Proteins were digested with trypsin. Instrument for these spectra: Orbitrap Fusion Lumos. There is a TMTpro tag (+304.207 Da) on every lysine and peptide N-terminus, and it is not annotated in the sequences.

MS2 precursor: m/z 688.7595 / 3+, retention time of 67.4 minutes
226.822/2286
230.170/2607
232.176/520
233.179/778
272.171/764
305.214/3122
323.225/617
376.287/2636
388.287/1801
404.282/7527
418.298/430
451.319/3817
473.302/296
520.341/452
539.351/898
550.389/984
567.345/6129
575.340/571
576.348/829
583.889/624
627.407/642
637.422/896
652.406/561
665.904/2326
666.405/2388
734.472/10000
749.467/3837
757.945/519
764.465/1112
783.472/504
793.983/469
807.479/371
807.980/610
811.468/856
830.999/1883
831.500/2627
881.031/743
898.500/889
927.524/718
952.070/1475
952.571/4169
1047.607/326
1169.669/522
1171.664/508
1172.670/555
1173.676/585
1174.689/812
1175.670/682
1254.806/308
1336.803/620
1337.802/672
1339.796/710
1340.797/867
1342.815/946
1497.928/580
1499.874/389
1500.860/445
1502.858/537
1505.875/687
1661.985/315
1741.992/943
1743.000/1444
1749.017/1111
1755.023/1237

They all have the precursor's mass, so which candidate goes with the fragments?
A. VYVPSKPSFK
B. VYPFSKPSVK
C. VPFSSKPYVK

The answer is B.

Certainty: 0.99
Assignments: 305.214 cleaved tag, 376.287 a1, 404.282 b1, 451.319 y1, 520.341 int SK, 539.351 a2, 550.389 y2, 567.345 b2, 583.889 y5++, 627.407 y6++, 637.422 y3, 665.904 b6++, 666.405 b6++ isotope, 734.472 y4, 749.467 y8++, 757.945 b8++, 764.465 int PFSK, 783.472 a4, 807.479 b9++, 807.980 b9++ isotope, 811.468 b4, 830.999 y9++, 831.500 y9++ isotope, 898.500 b5, 1497.928 y8